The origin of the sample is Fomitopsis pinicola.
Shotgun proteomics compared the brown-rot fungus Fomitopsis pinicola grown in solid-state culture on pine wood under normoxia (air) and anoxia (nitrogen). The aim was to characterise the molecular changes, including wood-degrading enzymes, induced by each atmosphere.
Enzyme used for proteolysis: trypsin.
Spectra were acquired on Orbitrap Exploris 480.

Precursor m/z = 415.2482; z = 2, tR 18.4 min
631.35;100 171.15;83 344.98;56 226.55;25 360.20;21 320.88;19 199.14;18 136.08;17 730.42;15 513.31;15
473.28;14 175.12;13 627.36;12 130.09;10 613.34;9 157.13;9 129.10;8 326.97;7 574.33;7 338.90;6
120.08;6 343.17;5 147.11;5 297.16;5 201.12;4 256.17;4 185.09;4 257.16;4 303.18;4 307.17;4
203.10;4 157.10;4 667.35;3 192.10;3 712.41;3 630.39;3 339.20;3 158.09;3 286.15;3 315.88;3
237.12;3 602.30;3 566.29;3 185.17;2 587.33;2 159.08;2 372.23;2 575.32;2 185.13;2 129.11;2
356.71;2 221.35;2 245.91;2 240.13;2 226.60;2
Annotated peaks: {"y1": 175.12, "y3": 303.18, "y4": 360.20, "y5": 473.28, "y6": 574.33, "y7": 631.35, "y8": 730.42, "b2": 199.14, "b3": 256.17, "y1-17": 158.09, "y3-17": 286.15, "y4-17": 343.17, "y7-18": 613.34, "y7-18^2": 307.17, "y8-18": 712.41, "y8-18^2": 356.71, "b4-18": 339.20, "a2": 171.15, "int(VG-28)": 129.10, "int(VG)": 157.10, "int(GT)": 159.08, "R immonium": 129.11}
Proposed peptides:
1. VVGTIGAGR: very high
Modified residues: none
Calculated mass: 828.4818 Da
Bond coverage: 7 of 8
Order taken from the database: A7-G8